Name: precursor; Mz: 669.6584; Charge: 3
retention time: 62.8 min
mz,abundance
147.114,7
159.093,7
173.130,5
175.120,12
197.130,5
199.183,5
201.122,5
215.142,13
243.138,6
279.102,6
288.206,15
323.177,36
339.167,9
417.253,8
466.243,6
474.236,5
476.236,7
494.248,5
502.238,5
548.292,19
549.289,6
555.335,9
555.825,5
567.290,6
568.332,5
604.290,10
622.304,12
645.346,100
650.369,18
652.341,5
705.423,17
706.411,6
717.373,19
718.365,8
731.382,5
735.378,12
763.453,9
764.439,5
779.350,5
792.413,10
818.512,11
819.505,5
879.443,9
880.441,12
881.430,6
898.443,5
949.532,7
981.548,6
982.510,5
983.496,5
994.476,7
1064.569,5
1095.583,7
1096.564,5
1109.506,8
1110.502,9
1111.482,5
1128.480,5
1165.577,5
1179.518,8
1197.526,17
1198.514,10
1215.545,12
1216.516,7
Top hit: EQVHQLYDDSFPMEIR
Reliability: very high, 99%
Mods: none; Chemical formula: C88H131N23O29S; Matched intensity: 65%; Bonds covered: 12 of 15; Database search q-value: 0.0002; From protein: Signal transducer and activator of transcription 1-alpha/beta (STAT1, P42224); Protein positions: 16-31; Precursor neutral mass: 2005.953 Da; Specificity: one end was not made by the enzyme
Identified fragments: y5 (645.35); y5++ (323.18); y4 (548.29); b6-H2O (717.37); b10-H2O (1197.53); y2 (288.21); int(EI-CO) (215.14); b6 (735.38); y1 (175.12); b5 (622.30); b10 (1215.55); b7-H2O (880.44); y6 (792.41); b5-H2O (604.29); b10-NH3 (1198.51); b3-H2O (339.17); y7 (879.44); b9-H2O (1110.50); y3 (417.25); b6-NH3 (718.37); y9 (1109.51); y8 (994.48); b4-H2O (476.24); int(YD) (279.10); a4 (466.24); int(EI) (243.14); b7-NH3 (881.43); b7 (898.44); b4 (494.25); b9 (1128.48); b9-NH3 (1111.48)

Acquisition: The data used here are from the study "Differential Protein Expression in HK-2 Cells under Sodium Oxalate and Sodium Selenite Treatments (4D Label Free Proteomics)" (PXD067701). The sample was obtained from Homo sapiens. Conditions of this sample: strain: HK-2; material: cells. The peptides come from proteins digested with trypsin. Fragmentation by HCD; spectra measured on Q Exactive.